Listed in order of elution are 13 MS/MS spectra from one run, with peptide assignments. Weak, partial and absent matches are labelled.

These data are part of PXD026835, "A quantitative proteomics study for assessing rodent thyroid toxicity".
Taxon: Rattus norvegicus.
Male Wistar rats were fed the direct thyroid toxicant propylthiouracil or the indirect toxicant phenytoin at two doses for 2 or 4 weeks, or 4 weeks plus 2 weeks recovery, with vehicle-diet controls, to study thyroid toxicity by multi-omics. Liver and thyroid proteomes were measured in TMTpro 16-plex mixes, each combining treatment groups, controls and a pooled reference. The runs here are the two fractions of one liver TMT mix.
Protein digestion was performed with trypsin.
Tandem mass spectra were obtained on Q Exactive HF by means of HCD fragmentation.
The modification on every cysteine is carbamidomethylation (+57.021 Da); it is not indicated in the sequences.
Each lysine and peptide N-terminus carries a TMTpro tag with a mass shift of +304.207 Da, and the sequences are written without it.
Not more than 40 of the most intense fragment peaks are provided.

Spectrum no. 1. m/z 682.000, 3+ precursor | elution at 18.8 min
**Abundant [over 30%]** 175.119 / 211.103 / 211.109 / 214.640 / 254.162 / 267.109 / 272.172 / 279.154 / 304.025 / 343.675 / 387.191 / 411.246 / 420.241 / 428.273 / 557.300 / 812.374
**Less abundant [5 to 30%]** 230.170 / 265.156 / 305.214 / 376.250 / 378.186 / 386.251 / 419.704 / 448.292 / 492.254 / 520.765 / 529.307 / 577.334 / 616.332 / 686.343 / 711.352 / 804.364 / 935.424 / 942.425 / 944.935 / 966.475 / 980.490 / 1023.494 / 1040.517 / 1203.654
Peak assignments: 175.12 is y1, 272.17 is y2, 428.27 is y3, 214.64 is y3²⁺, 492.25 is y9²⁺, 1040.52 is y10, 520.77 is y10²⁺, 812.37 is y15²⁺, 420.24 is b1, 557.30 is b2, 279.15 is b2²⁺, 686.34 is b3, 343.68 is b3²⁺, 387.19 is b4²⁺, 254.16 is y2-H2O, 411.25 is y3-NH3, 711.35 is y6-NH3, 966.48 is y9-NH3, 1023.49 is y10-NH3, 378.19 is b4-H2O²⁺, 529.31 is a2, 267.11 is internal-HE, 305.21 is intact tag
Peptide candidates:
* DHESTEGPGTGQDRPR picked at isotope +1: 0.99

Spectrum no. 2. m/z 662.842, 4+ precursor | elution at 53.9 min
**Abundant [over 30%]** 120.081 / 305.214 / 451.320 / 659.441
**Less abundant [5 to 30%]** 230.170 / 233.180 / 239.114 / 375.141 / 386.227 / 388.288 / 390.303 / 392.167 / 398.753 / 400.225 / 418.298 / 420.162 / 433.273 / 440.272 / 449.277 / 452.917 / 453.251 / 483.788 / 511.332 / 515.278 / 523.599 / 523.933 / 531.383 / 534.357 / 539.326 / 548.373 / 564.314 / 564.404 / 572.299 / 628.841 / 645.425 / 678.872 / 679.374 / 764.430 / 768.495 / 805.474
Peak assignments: 451.32 is y1, 564.40 is y2, 768.50 is y4, 433.27 is b2, 564.31 is b3, 764.43 is b5, 515.28 is b7²⁺, 572.30 is b8²⁺, 628.84 is b9²⁺, 239.11 is internal-TH, 120.08 is imm(F), 305.21 is intact tag
Peptide candidates:
* GAMVTHQNIM(ox)NDCSGFIK picked at isotope +1: 0.90

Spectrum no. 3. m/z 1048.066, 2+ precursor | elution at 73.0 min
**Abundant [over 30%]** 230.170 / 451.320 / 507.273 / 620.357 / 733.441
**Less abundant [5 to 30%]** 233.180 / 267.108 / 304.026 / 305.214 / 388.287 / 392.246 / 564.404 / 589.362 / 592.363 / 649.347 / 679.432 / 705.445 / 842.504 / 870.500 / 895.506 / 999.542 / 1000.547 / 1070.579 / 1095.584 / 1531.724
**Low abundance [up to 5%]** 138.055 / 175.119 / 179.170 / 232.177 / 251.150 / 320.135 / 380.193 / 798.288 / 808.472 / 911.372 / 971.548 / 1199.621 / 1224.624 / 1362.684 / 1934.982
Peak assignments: 451.32 is y1, 564.40 is y2, 679.43 is y3, 808.47 is y4, 895.51 is y5, 1095.58 is y7, 1224.62 is y8, 392.25 is b1, 507.27 is b2, 620.36 is b3, 733.44 is b4, 870.50 is b5, 999.54 is b6, 1070.58 is b7, 1199.62 is b8, 592.36 is a3, 705.45 is a4, 842.50 is a5, 971.55 is a6, 251.15 is internal-LH, 267.11 is internal-HE, 380.19 is internal-LHE, 305.21 is intact tag, 1000.55 is b6+i
Peptide candidates:
* SDILHEAESEDLK picked at isotope +1: 0.99

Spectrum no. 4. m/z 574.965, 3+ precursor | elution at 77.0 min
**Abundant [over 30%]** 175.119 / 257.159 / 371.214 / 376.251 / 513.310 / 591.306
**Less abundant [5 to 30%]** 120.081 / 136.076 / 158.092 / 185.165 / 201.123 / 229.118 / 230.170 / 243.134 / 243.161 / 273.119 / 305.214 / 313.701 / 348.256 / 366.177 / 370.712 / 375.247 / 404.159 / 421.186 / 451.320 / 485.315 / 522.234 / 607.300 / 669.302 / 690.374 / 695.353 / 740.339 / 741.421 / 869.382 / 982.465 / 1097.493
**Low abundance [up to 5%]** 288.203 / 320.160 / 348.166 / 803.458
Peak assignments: 175.12 is y1, 421.19 is y3, 522.23 is y4, 669.30 is y5, 740.34 is y6, 869.38 is y7, 982.47 is y8, 1097.49 is y9, 376.25 is b1, 513.31 is b2, 257.16 is b2²⁺, 313.70 is b3²⁺, 741.42 is b4, 371.21 is b4²⁺, 158.09 is y1-NH3, 273.12 is y2-NH3, 404.16 is y3-NH3, 348.26 is a1, 485.32 is a2, 201.12 is internal-LD-CO, 229.12 is internal-LD, 243.13 is internal-IE, 320.16 is internal-AFT, 366.18 is internal-HLD, 120.08 is imm(F), 305.21 is intact tag
Peptide candidates:
* AHLDIEAFTMDR: 0.99

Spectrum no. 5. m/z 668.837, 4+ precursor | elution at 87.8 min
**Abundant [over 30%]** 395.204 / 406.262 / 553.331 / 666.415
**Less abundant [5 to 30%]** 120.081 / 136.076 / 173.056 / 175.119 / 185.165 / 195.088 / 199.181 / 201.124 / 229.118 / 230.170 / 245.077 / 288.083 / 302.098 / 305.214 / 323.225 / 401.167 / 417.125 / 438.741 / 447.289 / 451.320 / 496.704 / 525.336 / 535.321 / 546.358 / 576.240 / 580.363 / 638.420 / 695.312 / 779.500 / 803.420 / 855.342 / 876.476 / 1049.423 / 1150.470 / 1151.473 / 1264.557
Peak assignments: 175.12 is y1, 395.20 is y3, 695.31 is y6, 855.34 is y7, 496.70 is y8²⁺, 1049.42 is y9, 1150.47 is y10, 406.26 is b1, 553.33 is b2, 666.42 is b3, 779.50 is b4, 535.32 is b2-H2O, 525.34 is a2, 638.42 is a3, 173.06 is internal-DG, 195.09 is internal-GH, 201.12 is internal-LD-CO, 229.12 is internal-LD, 245.08 is internal-DE, 288.08 is internal-DGD, 302.10 is internal-GDE, 401.17 is internal-LDGD, 417.13 is internal-DGDE, 120.08 is imm(F), 136.08 is imm(Y), 305.21 is intact tag, 1151.47 is y10+i
Peptide candidates:
* TFLLDGDEVIITGHCQGDGYR picked at isotope +2: 0.99

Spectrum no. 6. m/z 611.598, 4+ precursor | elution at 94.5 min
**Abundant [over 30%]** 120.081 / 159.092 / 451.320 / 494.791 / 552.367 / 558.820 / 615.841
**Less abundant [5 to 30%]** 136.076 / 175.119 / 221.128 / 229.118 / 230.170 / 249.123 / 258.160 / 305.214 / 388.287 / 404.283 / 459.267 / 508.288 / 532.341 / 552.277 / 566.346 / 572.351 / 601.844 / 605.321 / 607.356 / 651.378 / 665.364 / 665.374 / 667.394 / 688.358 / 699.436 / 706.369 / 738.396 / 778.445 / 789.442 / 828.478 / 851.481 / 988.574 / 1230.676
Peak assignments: 451.32 is y1, 552.37 is y2, 699.44 is y3, 828.48 is y4, 988.57 is b6, 494.79 is b6²⁺, 558.82 is b7²⁺, 1230.68 is b8, 615.84 is b8²⁺, 665.37 is b9²⁺, 221.13 is internal-FT-CO, 229.12 is internal-LD, 249.12 is internal-FT, 120.08 is imm(F), 159.09 is imm(W), 305.21 is intact tag
Peptide candidates:
* RIEGLDQNVWVEFTK picked at isotope +1: 0.99

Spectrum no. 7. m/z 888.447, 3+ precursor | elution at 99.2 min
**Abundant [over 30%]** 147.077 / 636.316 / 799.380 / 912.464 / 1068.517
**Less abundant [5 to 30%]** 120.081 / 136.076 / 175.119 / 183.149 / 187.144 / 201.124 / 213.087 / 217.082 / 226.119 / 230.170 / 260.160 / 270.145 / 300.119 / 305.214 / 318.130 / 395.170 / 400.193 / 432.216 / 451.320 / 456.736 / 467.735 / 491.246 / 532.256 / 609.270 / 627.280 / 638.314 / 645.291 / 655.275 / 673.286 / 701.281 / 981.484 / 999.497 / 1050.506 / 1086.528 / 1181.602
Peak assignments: nothing assigned
Peptide candidates: no reliable match

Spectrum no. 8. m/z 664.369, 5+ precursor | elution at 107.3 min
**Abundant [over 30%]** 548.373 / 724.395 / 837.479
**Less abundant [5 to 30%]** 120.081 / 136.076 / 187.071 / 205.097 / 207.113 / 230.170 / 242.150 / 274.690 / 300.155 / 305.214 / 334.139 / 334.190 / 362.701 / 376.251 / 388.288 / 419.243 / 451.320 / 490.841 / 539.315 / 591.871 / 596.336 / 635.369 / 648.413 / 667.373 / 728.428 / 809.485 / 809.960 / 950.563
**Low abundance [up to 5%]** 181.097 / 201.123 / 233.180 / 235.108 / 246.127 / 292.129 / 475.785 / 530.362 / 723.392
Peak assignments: 451.32 is y1, 548.37 is y2, 274.69 is y2²⁺, 490.84 is y3²⁺, 591.87 is y5²⁺, 648.41 is y6²⁺, 728.43 is y7²⁺, 809.96 is y8²⁺, 376.25 is b1, 539.32 is b2, 596.34 is b3, 667.37 is b4, 724.40 is b5, 837.48 is b6, 950.56 is b7, 530.36 is y2-H2O, 809.49 is a6, 187.07 is internal-GE, 201.12 is internal-LS, 205.10 is internal-FG, 207.11 is internal-SF-CO, 235.11 is internal-SF, 242.15 is internal-LQ, 292.13 is internal-QY, 300.16 is internal-GEL, 334.14 is internal-FGE, 635.37 is internal-SDK, 120.08 is imm(F), 136.08 is imm(Y), 305.21 is intact tag
Peptide candidates:
* AYGAGLLSSFGELQYCLSDKPK picked at isotope +1: 0.99

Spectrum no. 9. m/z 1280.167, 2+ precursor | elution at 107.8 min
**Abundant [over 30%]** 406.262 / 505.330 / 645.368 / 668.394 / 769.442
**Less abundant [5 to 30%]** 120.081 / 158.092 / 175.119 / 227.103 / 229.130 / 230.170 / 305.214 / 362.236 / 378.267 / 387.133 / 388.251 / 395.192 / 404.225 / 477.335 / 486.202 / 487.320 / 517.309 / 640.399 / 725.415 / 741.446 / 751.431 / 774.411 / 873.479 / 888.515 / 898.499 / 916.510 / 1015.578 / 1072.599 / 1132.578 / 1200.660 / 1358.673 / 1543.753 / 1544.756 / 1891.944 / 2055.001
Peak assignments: 175.12 is y1, 404.23 is y4, 517.31 is y5, 645.37 is y7, 774.41 is y8, 873.48 is y9, 1132.58 is y11, 1358.67 is y13, 1543.75 is y15, 406.26 is b1, 505.33 is b2, 668.39 is b3, 769.44 is b4, 916.51 is b5, 1015.58 is b6, 1072.60 is b7, 1200.66 is b8, 158.09 is y1-NH3, 229.13 is y2-NH3, 487.32 is b2-H2O, 751.43 is b4-H2O, 898.50 is b5-H2O, 378.27 is a1, 477.34 is a2, 640.40 is a3, 741.45 is a4, 888.52 is a5, 227.10 is internal-PE, 387.13 is internal-PEC, 486.20 is internal-PECV, 120.08 is imm(F), 305.21 is intact tag, 1544.76 is y15+i
Peptide candidates:
* TVYTFVGQPECVVEGALSAAR picked at isotope +1: 0.99

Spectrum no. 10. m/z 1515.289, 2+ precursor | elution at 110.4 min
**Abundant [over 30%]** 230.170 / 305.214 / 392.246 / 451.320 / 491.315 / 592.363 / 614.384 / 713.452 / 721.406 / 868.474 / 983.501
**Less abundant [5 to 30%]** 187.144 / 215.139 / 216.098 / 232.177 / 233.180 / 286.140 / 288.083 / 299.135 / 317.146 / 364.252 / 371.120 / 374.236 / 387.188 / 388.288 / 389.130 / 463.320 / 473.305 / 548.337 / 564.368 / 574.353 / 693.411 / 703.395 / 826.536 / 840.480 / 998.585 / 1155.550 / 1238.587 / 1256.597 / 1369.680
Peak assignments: 451.32 is y1, 614.38 is y2, 713.45 is y3, 826.54 is y4, 998.59 is y6, 392.25 is b1, 491.32 is b2, 592.36 is b3, 721.41 is b4, 868.47 is b5, 983.50 is b6, 1155.55 is b8, 1256.60 is b9, 1369.68 is b10, 473.31 is b2-H2O, 574.35 is b3-H2O, 703.40 is b4-H2O, 1238.59 is b9-H2O, 364.25 is a1, 463.32 is a2, 564.37 is a3, 693.41 is a4, 840.48 is a5, 187.14 is internal-TI-CO, 215.14 is internal-TI, 216.10 is internal-TN, 286.14 is internal-LGD, 288.08 is internal-N(deam)GD, 299.14 is internal-TNT-H2O, 317.15 is internal-TNT, 387.19 is internal-GDTI, 389.13 is internal-N(deam)GDT, 305.21 is intact tag
Peptide candidates:
* SVTEFN(deam)GDTITNTMTLGDIVYK picked at isotope +1: 0.90

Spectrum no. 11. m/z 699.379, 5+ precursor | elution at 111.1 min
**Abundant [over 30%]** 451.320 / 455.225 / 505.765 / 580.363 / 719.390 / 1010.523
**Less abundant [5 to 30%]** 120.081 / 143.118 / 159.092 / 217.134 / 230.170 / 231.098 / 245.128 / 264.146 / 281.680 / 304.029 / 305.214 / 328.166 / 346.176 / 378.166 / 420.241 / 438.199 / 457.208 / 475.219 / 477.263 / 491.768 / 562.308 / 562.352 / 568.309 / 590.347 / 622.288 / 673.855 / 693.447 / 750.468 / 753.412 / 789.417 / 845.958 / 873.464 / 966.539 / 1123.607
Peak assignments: 451.32 is y1, 580.36 is y2, 693.45 is y3, 750.47 is y4, 966.54 is y6, 420.24 is b1, 477.26 is b2, 590.35 is b3, 719.39 is b4, 873.46 is b6, 1010.52 is b7, 505.77 is b7²⁺, 1123.61 is b8, 562.31 is b8²⁺, 789.42 is b13²⁺, 845.96 is b14²⁺, 281.68 is y2-H2O²⁺, 673.86 is b11-H2O²⁺, 562.35 is a3, 217.13 is internal-PF-CO, 231.10 is internal-TE, 245.13 is internal-PF, 328.17 is internal-PFT-H2O, 346.18 is internal-PFT, 378.17 is internal-FTE, 455.23 is internal-PGSVN, 475.22 is internal-PFTE, 568.31 is internal-PGSVNI, 622.29 is internal-PFTEF, 120.08 is imm(F), 305.21 is intact tag
Peptide candidates:
* DGIEPGHIPGSVNIPFTEFLTSEGLEK picked at isotope +1: 0.99

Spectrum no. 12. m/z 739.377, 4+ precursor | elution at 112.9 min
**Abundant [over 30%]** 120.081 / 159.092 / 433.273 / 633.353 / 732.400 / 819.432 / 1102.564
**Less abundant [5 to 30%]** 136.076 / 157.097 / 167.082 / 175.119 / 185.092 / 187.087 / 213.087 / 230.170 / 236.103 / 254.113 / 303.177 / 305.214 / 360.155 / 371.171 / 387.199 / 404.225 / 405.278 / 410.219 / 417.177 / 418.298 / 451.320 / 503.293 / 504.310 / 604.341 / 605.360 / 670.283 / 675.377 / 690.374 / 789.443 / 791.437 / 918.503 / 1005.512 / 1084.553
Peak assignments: 175.12 is y1, 303.18 is y3, 404.23 is y4, 503.29 is y5, 604.34 is y6, 675.38 is y7, 732.40 is y8, 1005.51 is y10, 1102.56 is y11, 433.27 is b1, 504.31 is b2, 633.35 is b3, 819.43 is b4, 918.50 is b5, 387.20 is y4-NH3, 1084.55 is y11-H2O, 405.28 is a1, 605.36 is a3, 791.44 is a4, 157.10 is internal-PS-CO, 167.08 is internal-PS-H2O, 185.09 is internal-PS, 213.09 is internal-PD, 360.16 is internal-PDF, 371.17 is internal-PSW, 417.18 is internal-PDFG, 120.08 is imm(F), 159.09 is imm(W), 305.21 is intact tag
Peptide candidates:
* QAEWVPDFGPSSFVPSWGATVTGAR picked at isotope +1: 0.99

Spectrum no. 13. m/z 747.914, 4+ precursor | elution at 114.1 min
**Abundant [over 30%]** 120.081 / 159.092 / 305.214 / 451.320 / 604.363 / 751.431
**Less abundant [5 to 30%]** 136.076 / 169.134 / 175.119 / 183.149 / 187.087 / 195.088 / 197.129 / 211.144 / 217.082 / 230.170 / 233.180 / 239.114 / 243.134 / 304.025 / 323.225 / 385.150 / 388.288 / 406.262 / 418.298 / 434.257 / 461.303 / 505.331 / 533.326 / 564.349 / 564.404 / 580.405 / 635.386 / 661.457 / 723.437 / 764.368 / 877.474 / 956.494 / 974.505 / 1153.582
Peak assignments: 764.37 is y7, 974.51 is y9, 434.26 is b1, 533.33 is b2, 604.36 is b3, 751.43 is b4, 1153.58 is b7, 243.13 is y2-H2O, 956.49 is y9-H2O, 406.26 is a1, 505.33 is a2, 723.44 is a4, 183.15 is internal-PL-CO, 195.09 is internal-GH, 211.14 is internal-PL, 217.08 is internal-SE, 239.11 is internal-HT, 564.35 is internal-MK, 635.39 is internal-AMK, 120.08 is imm(F), 159.09 is imm(W), 305.21 is intact tag
Peptide candidates:
* EVAFWSELLAMKPLHAGHTEL picked at isotope +1: 0.90